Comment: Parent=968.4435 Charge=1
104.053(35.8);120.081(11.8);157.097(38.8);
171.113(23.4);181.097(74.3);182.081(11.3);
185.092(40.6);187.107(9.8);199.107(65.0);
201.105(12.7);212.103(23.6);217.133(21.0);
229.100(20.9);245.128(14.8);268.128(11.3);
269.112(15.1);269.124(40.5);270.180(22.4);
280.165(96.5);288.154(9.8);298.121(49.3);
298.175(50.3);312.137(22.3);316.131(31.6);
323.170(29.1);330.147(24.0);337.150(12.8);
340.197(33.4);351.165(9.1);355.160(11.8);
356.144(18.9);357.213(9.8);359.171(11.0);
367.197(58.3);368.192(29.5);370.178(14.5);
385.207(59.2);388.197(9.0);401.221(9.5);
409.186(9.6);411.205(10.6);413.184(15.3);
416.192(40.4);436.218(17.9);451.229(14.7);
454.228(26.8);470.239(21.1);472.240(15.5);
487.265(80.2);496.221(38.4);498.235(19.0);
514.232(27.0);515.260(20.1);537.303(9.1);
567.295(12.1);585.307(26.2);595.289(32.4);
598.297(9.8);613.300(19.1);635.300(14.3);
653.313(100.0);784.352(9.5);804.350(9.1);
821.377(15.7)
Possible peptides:
1. SPMPTVSSY (confidence 0.99)
Modified residues: none | Intensity explained: 44% | Backbone bonds with an ion: 7 of 8 | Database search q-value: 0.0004 | From protein: Homeobox protein cut-like 1 (CUX1, P39880) | Residues: 749-757 | Residues the ladder does not order: S1-P2
What each peak is:
y6 653.313
int(PTV-H2O) 280.165
int(PTVS) 385.207
int(PTV) 298.175
b2 185.092
a2 157.097
b5-H2O 496.221
imm. M 104.053
b6-H2O 595.289
b3 316.131
b5 514.232
a6 585.307
int(MPT) 330.147
int(MPT-H2O) 312.137
b6 613.300
y3 356.144
int(PTVSS) 472.240
b4 413.184
y2 269.112
y6-H2O 635.300
y1 182.081
int(TVS) 288.154
y7 784.352

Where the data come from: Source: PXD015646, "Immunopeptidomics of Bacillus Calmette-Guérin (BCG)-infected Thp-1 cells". PMA-differentiated THP-1 cells infected with BCG-GFP; lysis, immunoprecipitation with W6/32 (HLA class I), acid elution, RP-HPLC cleanup into two pooled fractions (odd/even); nanoLC-MS/MS on Orbitrap Fusion Lumos, HCD, searched with no enzyme specificity. Conditions of this sample: organism: Homo sapiens infected with Mycobacterium bovis BCG; strain: THP-1; material: macrophage-like cells (PMA-differentiated); treatment: infection with BCG-GFP; extract: HLA class I-bound peptides (W6/32 immunoprecipitation); fraction: pooled odd HPLC fractions. The workflow contained no protease digestion step. Mass spectrometer: Orbitrap Fusion Lumos.